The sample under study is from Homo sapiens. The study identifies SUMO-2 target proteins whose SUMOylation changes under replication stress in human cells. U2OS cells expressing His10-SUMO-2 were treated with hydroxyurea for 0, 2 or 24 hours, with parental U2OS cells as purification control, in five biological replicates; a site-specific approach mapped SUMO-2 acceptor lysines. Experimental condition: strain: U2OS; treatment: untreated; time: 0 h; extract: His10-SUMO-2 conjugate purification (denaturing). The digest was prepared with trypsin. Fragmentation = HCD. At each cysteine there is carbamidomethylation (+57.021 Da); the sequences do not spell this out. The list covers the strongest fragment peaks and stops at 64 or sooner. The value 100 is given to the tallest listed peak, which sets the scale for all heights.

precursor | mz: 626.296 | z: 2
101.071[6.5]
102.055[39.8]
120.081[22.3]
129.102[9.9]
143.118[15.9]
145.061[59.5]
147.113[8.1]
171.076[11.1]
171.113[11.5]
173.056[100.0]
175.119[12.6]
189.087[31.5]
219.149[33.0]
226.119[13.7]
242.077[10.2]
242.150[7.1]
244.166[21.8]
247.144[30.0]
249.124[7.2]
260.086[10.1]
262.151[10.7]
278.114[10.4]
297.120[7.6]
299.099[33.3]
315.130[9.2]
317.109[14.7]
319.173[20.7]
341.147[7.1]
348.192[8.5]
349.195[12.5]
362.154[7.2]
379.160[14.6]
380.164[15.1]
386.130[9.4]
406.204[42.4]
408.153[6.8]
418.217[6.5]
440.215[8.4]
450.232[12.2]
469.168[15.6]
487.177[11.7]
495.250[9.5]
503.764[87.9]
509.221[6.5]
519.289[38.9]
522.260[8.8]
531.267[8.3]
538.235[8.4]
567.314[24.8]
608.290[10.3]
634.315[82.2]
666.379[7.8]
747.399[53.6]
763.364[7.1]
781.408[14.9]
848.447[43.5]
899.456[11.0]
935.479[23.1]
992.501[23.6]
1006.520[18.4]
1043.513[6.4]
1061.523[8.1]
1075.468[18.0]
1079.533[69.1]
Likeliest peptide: [+43.0058]-ESGSTLDLSGSR [high]
Monoisotopic mass: 1250.5739 Da; Share of listed intensity explained: 57%; From protein: MYND-type zinc finger-containing chromatin reader ZMYND8 (ZMYND8, Q9ULU4); Protein positions: 1116-1127; Protein's organism: Homo sapiens; Observed mass: 1250.577 Da
Fragment matches: 102.055 (immonium E), 145.061 (a1), 171.076 (ST-18 internal), 173.056 (b1), 175.119 (y1), 189.087 (ST internal), 242.077 (b2-18), 260.086 (b2), 262.151 (y2), 299.099 (b3-18), 317.109 (b3), 319.173 (y3), 386.130 (b4-18), 406.204 (y4), 487.177 (b5-18), 519.289 (y5), 531.267 (y11-18^2), 634.315 (y6), 747.399 (y7), 848.447 (y8), 935.479 (y9), 992.501 (y10), 1061.523 (y11-18), 1079.533 (y11)